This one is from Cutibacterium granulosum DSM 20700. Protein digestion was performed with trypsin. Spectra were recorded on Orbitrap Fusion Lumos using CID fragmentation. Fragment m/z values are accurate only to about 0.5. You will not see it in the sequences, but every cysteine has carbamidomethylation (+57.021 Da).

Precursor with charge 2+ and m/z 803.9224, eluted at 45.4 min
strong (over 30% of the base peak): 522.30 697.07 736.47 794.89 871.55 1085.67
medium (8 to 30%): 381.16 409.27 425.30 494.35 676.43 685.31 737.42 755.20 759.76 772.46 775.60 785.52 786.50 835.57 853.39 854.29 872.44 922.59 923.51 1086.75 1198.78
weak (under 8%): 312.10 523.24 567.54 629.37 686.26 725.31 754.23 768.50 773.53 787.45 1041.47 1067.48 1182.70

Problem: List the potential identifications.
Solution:
1. VDGHIYSVPVDIHR	very high

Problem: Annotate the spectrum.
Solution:
| m/z | ion |
|---|---|
| 425.30 | y3 |
| 736.47 | y6 |
| 835.57 | y7 |
| 922.59 | y8 |
| 1085.67 | y9 |
| 1198.78 | y10 |
| 697.07 | y12++ |
| 409.27 | b4 |
| 522.30 | b5 |
| 685.31 | b6 |
| 772.46 | b7 |
| 871.55 | b8 |
| 1067.48 | b10 |
| 1182.70 | b11 |
| 494.35 | a5 |
| 794.89 | parent-H2O++ |
| 686.26 | b6 M+1 |
| 737.42 | y6 M+1 |
| 773.53 | b7 M+1 |
| 872.44 | b8 M+1 |
| 923.51 | y8 M+1 |
| 1086.75 | y9 M+1 |

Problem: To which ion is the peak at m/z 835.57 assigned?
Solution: m/z 835.57 = y7; the last 7 residues (VPVDIHR), charge 1+.

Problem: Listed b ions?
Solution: b4, b5, b6, b7, b8, b10 and b11.